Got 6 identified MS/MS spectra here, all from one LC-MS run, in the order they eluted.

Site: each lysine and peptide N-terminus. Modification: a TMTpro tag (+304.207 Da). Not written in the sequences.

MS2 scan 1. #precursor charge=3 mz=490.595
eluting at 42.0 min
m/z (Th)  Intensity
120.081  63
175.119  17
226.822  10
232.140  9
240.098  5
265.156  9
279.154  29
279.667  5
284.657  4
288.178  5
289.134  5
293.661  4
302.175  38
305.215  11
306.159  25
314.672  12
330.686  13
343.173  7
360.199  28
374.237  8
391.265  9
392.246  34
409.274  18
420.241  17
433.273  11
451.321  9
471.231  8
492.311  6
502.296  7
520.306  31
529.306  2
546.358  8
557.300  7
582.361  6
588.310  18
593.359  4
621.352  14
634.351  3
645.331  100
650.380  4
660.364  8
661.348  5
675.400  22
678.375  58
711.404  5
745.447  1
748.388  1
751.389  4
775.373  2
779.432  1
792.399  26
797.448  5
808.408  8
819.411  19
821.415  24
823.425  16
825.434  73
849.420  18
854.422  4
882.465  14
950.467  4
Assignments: 175.119 [y(1)], 232.140 [y(2)], 360.199 [y(3)], 588.310 [y(5)], 645.331 [y(6)], 792.399 [y(7)], 849.420 [y(8)], 950.467 [y(9)], 392.246 [b(1)], 520.306 [b(2)], 621.352 [b(3)], 678.375 [b(4)], 882.465 [b(6)], 343.173 [y(3)-17], 471.231 [y(4)-18], 775.373 [y(7)-17], 502.296 [b(2)-18], 660.364 [b(4)-18], 661.348 [b(4)-17], 808.408 [b(5)-17], 492.311 [a(2)], 593.359 [a(3)], 650.380 [a(4)], 120.081 [imm. F], 305.215 [cleaved tag]
Putative IDs:
* SQTGFGVEQGR 0.99
PTMs: only the fixed ones | Elemental formula: C56[13C]7H101N17[15N]2O21 | Intensity explained: 53% | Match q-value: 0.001 | Order taken from the database: V7-E8

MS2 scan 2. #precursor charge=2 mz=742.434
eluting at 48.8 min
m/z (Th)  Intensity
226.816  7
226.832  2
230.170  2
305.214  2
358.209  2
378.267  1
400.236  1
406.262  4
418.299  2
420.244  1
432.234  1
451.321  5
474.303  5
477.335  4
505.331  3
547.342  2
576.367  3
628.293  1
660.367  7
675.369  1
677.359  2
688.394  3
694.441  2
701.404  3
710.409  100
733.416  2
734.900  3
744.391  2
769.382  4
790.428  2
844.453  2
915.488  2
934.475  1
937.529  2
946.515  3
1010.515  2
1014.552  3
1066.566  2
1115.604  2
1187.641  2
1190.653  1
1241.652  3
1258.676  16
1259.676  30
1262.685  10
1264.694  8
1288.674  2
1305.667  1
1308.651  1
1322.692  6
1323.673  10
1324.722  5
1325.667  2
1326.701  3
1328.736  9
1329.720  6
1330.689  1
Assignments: 451.321 [y(1)], 694.441 [y(4)], 937.529 [y(7)], 1066.566 [y(8)], 418.299 [b(1)], 547.342 [b(2)], 790.428 [b(5)], 934.475 [b(7)], 576.367 [a(3)], 305.214 [cleaved tag]
Putative IDs:
* LEGGEGSVK 0.90
PTMs: only the fixed ones | Elemental formula: C52[13C]14H112N12[15N]4O21 | Intensity explained: 7% | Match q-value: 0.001 | Order taken from the database: G3-E5, G6-S7

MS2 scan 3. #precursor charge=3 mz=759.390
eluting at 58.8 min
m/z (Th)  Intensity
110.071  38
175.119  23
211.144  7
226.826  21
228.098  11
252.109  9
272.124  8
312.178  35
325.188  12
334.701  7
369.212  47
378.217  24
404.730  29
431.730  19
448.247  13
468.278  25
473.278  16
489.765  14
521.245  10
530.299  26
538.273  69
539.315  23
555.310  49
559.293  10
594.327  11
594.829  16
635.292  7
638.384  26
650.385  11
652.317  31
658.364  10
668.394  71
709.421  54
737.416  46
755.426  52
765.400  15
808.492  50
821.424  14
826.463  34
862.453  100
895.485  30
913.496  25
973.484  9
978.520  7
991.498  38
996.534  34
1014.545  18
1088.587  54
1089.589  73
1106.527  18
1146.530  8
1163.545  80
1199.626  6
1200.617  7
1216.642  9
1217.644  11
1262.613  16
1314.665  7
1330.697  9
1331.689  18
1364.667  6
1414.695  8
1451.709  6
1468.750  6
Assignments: 175.119 [y(1)], 312.178 [y(2)], 538.273 [y(4)], 652.317 [y(5)], 765.400 [y(6)], 862.453 [y(7)], 431.730 [y(7)^2+], 991.498 [y(8)], 1106.527 [y(9)], 1163.545 [y(10)], 1262.613 [y(11)], 468.278 [b(1)], 555.310 [b(2)], 668.394 [b(3)], 755.426 [b(4)], 826.463 [b(5)], 913.496 [b(6)], 1014.545 [b(7)], 1414.695 [b(11)], 521.245 [y(4)-17], 635.292 [y(5)-17], 973.484 [y(8)-18], 650.385 [b(3)-18], 737.416 [b(4)-18], 895.485 [b(6)-18], 996.534 [b(7)-18], 211.144 [internal PL], 272.124 [internal VGD], 325.188 [internal PLN], 110.071 [imm. H]
Putative IDs:
* YSISASTVGDEPLNPEHR 0.99
PTMs: only the fixed ones | Elemental formula: C92[13C]7H155N25[15N]2O34 | Intensity explained: 59% | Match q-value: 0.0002 | Order taken from the database: P15-E16
Looks chimeric with: SFVAVHNQPGLYVGQQAR, charge 3, m/z 759.08; its peaks: 539.315 [b(2)], 559.293 [y(5)], 638.384 [b(3)], 658.364 [y(6)], 709.421 [b(4)], 808.492 [b(5)], 821.424 [y(7)], 1088.587 [y(10)], 1216.642 [y(11)]

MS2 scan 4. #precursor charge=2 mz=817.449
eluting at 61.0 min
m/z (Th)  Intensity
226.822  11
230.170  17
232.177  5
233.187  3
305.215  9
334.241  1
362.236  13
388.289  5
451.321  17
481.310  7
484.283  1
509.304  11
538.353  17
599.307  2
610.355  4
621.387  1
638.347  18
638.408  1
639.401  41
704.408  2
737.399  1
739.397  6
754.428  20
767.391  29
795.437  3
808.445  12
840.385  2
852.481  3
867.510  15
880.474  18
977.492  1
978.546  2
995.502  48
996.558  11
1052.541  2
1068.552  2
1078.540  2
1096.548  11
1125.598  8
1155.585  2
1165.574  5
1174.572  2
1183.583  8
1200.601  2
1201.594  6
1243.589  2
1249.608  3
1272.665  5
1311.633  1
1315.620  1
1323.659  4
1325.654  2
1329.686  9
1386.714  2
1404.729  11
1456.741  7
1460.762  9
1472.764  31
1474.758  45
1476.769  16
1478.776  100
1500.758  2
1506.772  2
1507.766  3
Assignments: 451.321 [y(1)], 538.353 [y(2)], 639.401 [y(3)], 754.428 [y(4)], 867.510 [y(5)], 996.558 [y(6)], 1125.598 [y(7)], 1272.665 [y(8)], 362.236 [b(1)], 509.304 [b(2)], 638.347 [b(3)], 767.391 [b(4)], 880.474 [b(5)], 995.502 [b(6)], 1096.548 [b(7)], 1183.583 [b(8)], 621.387 [y(3)-18], 737.399 [y(4)-17], 978.546 [y(6)-18], 977.492 [b(6)-18], 1078.540 [b(7)-18], 1165.574 [b(8)-18], 334.241 [a(1)], 481.310 [a(2)], 610.355 [a(3)], 739.397 [a(4)], 852.481 [a(5)], 1068.552 [a(7)], 1155.585 [a(8)], 808.445 [precursor-18^2+], 305.215 [cleaved tag]
Putative IDs:
* GFEELDTSK 0.99
PTMs: only the fixed ones | Elemental formula: C60[13C]14H118N12[15N]4O24 | Intensity explained: 53% | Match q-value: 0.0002 | Order taken from the database: none

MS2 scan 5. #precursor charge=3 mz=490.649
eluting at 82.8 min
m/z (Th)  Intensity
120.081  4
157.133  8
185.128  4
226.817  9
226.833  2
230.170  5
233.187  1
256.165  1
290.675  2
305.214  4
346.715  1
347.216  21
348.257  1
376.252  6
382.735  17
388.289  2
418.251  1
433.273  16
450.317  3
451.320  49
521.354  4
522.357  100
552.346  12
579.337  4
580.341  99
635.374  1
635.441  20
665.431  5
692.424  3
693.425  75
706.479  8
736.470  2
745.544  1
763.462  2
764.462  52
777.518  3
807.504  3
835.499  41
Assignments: 451.320 [y(1)], 522.357 [y(2)], 635.441 [y(3)], 706.479 [y(4)], 777.518 [y(5)], 376.252 [b(1)], 433.273 [b(2)], 580.341 [b(3)], 693.425 [b(4)], 764.462 [b(5)], 835.499 [b(6)], 348.257 [a(1)], 552.346 [a(3)], 665.431 [a(4)], 736.470 [a(5)], 807.504 [a(6)], 157.133 [internal LA-28], 185.128 [internal LA], 256.165 [internal LAA], 120.081 [imm. F], 305.214 [cleaved tag]
Putative IDs:
* AGFLAAIAK 0.99
PTMs: only the fixed ones | Elemental formula: C57[13C]14H118N12[15N]4O16 | Intensity explained: 86% | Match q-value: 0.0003 | Order taken from the database: none

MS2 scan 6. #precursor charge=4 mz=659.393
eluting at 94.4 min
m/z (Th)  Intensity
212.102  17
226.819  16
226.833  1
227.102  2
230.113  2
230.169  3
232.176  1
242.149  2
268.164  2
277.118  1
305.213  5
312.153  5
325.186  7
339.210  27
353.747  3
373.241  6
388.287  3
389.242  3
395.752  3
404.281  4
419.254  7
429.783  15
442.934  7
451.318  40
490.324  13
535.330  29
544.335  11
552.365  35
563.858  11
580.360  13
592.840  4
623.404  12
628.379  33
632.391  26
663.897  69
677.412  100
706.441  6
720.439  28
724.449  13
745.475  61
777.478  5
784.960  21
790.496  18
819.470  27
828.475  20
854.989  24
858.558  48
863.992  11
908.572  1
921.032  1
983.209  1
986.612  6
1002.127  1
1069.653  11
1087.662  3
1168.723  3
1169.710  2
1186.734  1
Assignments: 451.318 [y(1)], 552.365 [y(2)], 623.404 [y(3)], 724.449 [y(4)], 908.572 [y(6)], 490.324 [b(3)^2+], 563.858 [b(4)^2+], 628.379 [b(5)^2+], 663.897 [b(6)^2+], 720.439 [b(7)^2+], 784.960 [b(8)^2+], 828.475 [b(9)^2+], 863.992 [b(10)^2+], 706.441 [y(4)-18], 777.478 [y(5)-18], 389.242 [y(5)-18^2+], 819.470 [b(9)-18^2+], 854.989 [b(10)-18^2+], 277.118 [internal FE], 305.213 [cleaved tag]
Putative IDs:
* EKIFEALESALATATK 0.99
PTMs: only the fixed ones | Elemental formula: C101[13C]21H203N21[15N]6O35 | Intensity explained: 44% | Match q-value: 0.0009 | Order taken from the database: E1-I3, L11-A12
Looks chimeric with: VLDLLQTVIPEK, charge 3, m/z 659.41; its peaks: 580.360 [y(2)], 632.391 [b(3)], 677.412 [y(3)], 745.475 [b(4)], 790.496 [y(4)], 858.558 [b(5)], 986.612 [b(6)], 1087.662 [b(7)], 1186.734 [b(8)]

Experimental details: The enzyme used for digestion was trypsin. Measured on Orbitrap Fusion Lumos.